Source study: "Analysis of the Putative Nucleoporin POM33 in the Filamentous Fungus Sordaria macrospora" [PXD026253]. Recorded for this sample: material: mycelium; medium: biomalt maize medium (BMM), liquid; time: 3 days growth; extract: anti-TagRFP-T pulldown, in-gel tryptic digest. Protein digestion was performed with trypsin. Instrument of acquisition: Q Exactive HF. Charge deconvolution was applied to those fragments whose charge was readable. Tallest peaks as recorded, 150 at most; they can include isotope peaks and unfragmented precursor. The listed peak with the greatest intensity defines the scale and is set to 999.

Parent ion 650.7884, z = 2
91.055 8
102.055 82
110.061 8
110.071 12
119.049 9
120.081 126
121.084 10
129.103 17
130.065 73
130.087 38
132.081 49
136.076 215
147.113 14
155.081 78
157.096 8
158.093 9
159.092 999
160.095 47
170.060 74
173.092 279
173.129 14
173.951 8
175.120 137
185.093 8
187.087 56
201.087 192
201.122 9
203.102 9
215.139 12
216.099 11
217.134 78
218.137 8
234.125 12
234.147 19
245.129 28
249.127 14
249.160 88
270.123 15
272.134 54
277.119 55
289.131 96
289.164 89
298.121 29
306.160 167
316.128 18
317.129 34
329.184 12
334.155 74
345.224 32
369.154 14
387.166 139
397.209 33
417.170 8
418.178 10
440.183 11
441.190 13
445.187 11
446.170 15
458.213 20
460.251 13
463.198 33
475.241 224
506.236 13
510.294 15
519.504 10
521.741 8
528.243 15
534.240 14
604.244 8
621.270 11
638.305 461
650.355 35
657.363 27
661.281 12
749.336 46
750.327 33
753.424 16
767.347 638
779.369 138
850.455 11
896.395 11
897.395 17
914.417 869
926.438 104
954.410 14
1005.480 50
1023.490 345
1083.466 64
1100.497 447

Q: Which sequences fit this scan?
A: AEWFEYWNR, probability 99%

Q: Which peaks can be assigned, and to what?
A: E immonium 102.055 | F immonium 120.081 | F immonium+i 121.084 | Y immonium 136.076 | y1-NH3 158.093 | W immonium 159.092 | W immonium+i 160.095 | a2 173.092 | y1 175.120 | b2 201.087 | y2-NH3 272.134 | int FE 277.119 | y2 289.164 | int EW-H2O 298.121 | int WF-CO 306.160 | int EW 316.128 | int WF 334.155 | b3-H2O 369.154 | b3 387.166 | int FEY 440.183 | int EWF-H2O 445.187 | y3-NH3 458.213 | int EWF 463.198 | y3 475.241 | b4 534.240 | y4-NH3 621.270 | y4 638.305 | y5-H2O 749.336 | y5-NH3 750.327 | y5 767.347 | y6-H2O 896.395 | y6-NH3 897.395 | y6 914.417 | y7-NH3 1083.466 | y7 1100.497

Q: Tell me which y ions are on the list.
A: y1, y2, y3, y4, y5, y6 and y7.

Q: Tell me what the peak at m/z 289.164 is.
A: What appears at m/z 289.164 is y2, namely the last 2 residues (NR), charge 1+.

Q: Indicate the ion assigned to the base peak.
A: The ion at m/z 159.092 is W immonium, corresponding to the immonium ion of tryptophan.